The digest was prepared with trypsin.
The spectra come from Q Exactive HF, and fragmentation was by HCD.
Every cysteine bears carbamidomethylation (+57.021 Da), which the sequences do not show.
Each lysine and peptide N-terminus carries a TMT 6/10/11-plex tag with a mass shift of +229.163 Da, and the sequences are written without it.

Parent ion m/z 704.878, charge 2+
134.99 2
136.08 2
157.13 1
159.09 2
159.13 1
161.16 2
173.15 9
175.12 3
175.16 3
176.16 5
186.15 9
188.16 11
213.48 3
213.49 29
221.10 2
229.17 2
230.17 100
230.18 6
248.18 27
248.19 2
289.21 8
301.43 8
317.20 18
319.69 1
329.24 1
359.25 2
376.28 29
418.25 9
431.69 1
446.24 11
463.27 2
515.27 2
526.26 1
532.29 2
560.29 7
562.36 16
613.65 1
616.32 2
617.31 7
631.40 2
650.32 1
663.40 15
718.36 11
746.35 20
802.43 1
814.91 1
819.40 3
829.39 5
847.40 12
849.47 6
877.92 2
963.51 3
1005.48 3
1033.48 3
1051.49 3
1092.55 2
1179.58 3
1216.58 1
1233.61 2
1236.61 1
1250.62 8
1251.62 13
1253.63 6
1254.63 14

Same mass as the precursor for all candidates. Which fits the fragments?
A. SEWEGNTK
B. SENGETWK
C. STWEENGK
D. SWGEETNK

B
How many b and y ions does each candidate match? 6 for A, 13 for B, 5 for C and 5 for D.

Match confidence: high, 99%
What each peak is:
159.09  W immonium
230.17  tag ion
289.21  a1
317.20  b1
359.25  y1-NH3
376.28  y1
418.25  a2
446.24  b2
532.29  a3
560.29  b3
562.36  y2
617.31  b4
663.40  y3
718.36  a5
746.35  b5
819.40  a6
829.39  b6-H2O
847.40  b6
849.47  y5
963.51  y6
1005.48  a7
1033.48  b7
1092.55  y7